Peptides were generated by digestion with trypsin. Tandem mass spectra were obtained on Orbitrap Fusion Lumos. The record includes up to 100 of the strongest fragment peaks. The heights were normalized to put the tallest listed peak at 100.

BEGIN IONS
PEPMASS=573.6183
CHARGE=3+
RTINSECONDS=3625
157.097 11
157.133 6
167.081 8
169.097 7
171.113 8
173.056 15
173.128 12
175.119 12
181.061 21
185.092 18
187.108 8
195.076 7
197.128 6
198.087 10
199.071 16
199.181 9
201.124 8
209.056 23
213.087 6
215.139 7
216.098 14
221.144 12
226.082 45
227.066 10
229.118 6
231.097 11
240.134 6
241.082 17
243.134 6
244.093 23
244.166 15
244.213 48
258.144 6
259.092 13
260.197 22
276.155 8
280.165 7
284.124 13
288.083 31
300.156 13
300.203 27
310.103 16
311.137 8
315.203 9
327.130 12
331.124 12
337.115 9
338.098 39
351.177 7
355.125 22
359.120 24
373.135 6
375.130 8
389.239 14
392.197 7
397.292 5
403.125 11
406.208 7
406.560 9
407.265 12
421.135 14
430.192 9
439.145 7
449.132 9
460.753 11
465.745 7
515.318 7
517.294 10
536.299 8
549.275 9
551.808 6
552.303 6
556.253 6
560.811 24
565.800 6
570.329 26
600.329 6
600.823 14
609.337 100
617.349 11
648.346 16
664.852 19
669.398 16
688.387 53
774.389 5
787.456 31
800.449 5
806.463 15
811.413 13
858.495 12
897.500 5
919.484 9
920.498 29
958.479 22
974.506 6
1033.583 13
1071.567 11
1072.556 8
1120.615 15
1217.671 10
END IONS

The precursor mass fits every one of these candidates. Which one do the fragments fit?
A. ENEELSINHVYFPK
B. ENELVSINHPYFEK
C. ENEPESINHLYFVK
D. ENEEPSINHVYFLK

Candidate D.

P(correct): 99%
Annotated peaks:
- a(2), 216.098
- b(2)-H2O, 226.082
- b(2)-NH3, 227.066
- b(2), 244.093
- y(2), 260.197
- internal NHV, 351.177
- b(3)-H2O, 355.125
- b(3), 373.135
- y(3), 407.265
- y(7)++, 460.753
- y(8)++, 517.294
- internal PSINH, 549.275
- y(9)-H2O++, 551.808
- y(9)-NH3++, 552.303
- y(9)++, 560.811
- y(4), 570.329
- y(10)-H2O++, 600.329
- y(10)-NH3++, 600.823
- y(10)++, 609.337
- internal PSINHV, 648.346
- y(11)-H2O++, 664.852
- y(5), 669.398
- y(6), 806.463
- y(7), 920.498
- y(8), 1033.583
- y(9), 1120.615
- y(10), 1217.671